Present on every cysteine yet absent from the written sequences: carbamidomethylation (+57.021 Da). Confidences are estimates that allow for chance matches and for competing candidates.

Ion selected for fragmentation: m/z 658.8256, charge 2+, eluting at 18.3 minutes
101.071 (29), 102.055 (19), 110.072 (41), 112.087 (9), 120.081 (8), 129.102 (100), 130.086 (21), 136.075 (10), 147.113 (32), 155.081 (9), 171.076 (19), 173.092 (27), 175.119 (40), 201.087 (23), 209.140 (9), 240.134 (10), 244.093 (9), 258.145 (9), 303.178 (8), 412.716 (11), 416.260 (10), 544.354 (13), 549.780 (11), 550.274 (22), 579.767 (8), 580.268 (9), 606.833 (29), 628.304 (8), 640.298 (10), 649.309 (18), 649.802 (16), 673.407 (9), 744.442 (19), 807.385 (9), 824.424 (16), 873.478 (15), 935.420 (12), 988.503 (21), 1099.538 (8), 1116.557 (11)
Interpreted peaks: [(175.119, "y1+"), (101.071, "imm Q"), (173.092, "a2+"), (201.087, "b2+"), (550.274, "y9-NH3++"), (988.503, "y8+"), (102.055, "imm E"), (744.442, "y6+"), (873.478, "y7+"), (544.354, "y4+"), (549.780, "y9-H2O++"), (1116.557, "y9+"), (416.260, "y3+"), (112.087, "imm R-NH3"), (673.407, "y5+"), (303.178, "y2+"), (1099.538, "y9-NH3+")]
Candidates, best first:
#1 AEQDEAEKLQR (prob. 0.99)
Molecular formula: C53H89N17O22; Calculated mass: 1315.6368 Da; Error: -0.1 ppm; Matched intensity: 41%

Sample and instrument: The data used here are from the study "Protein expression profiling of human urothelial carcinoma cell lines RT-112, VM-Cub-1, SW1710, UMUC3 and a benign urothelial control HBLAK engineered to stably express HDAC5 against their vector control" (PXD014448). Material from Homo sapiens was analysed. Conditions of this sample: strain: VM-CUB-1; material: cultured cells; genotype: HDAC5 overexpression (lentiviral); health: urothelial carcinoma; medium: DMEM GlutaMAX with 10% fetal calf serum. The digesting enzyme was trypsin. Spectra were recorded on Q Exactive using HCD fragmentation.